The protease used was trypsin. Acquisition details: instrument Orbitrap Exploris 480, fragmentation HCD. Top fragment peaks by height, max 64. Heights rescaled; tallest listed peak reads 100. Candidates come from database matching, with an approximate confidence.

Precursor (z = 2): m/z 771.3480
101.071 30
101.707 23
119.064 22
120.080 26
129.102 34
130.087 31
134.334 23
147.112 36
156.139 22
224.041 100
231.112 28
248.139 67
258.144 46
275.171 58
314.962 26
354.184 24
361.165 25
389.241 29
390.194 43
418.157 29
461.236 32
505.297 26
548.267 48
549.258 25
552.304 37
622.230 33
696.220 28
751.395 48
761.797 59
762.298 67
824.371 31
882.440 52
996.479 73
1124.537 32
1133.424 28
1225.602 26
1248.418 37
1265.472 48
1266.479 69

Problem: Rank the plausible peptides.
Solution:
1. SDNTQNMAQYIEK - 99%

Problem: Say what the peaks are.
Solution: 147.112 -> y(1)+ +K, 389.241 -> y(3)+ +IE, 552.304 -> y(4)+ +Y, 751.395 -> y(6)+ +AQ, 882.440 -> y(7)+ +M, 996.479 -> y(8)+ +N, 1124.537 -> y(9)+ +Q, 1225.602 -> y(10)+ +T, 418.157 -> b(4)+, 129.102 -> y(1)-H2O+, 130.087 -> y(1)-NH3+, 258.144 -> y(2)-H2O+, 101.071 -> immonium Q

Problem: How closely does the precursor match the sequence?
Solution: We calculate m/z 771.3487, so the error is -0.9 ppm.